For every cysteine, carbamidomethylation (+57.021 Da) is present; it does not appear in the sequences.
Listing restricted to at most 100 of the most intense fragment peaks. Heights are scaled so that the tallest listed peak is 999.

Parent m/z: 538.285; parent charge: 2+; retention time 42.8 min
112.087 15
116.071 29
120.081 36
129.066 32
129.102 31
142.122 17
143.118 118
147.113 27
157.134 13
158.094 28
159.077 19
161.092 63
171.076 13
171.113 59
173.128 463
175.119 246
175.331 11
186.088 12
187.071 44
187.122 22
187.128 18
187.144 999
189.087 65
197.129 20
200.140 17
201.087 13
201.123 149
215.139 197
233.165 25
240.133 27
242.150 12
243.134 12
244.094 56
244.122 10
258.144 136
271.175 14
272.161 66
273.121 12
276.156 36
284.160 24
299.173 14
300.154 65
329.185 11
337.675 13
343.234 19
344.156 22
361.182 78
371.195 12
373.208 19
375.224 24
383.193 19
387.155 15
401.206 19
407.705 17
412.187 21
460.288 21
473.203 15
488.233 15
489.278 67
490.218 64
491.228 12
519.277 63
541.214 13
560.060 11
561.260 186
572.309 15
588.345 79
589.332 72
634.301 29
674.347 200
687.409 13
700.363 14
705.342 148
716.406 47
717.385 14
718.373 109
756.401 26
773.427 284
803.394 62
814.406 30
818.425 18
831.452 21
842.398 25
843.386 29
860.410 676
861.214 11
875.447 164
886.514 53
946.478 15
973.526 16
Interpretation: SLGIADGSVEK
ID confidence: 0.99
Modified residues: none; Elemental formula: C45H78N12O18; Theoretical neutral mass: 1074.5557 Da; Intensity explained: 24%; From protein: Trigger factor (tig, Q1LM61); Precursor neutral mass: 1074.555 Da
Peak identities:
| m/z | ion |
|---|---|
| 129.10 | y1-H2O |
| 147.11 | y1 |
| 173.13 | a2 |
| 201.12 | b2 |
| 240.13 | b3-H2O |
| 242.15 | int. GIA |
| 244.09 | int. ADG |
| 258.14 | b3 |
| 276.16 | y2 |
| 300.15 | int. IAD |
| 375.22 | y3 |
| 401.21 | y8-NH3²⁺ |
| 519.28 | y5 |
| 634.30 | y6 |
| 705.34 | y7 |
| 818.43 | y8 |
| 875.45 | y9 |
Probable co-eluting peptide: TLGELAEADR (2+, m/z 537.77): y1 175.12, b2 215.14, b3 272.16, y3 361.18, y5 561.26, y6 674.35, y7 803.39, y8 860.41

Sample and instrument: Sample from Cupriavidus metallidurans CH34. Sample details: medium: Tris-buffered mineral salt medium with sodium gluconate. The protease here was trypsin. Recorded with HCD fragmentation (instrument: Orbitrap Exploris 480).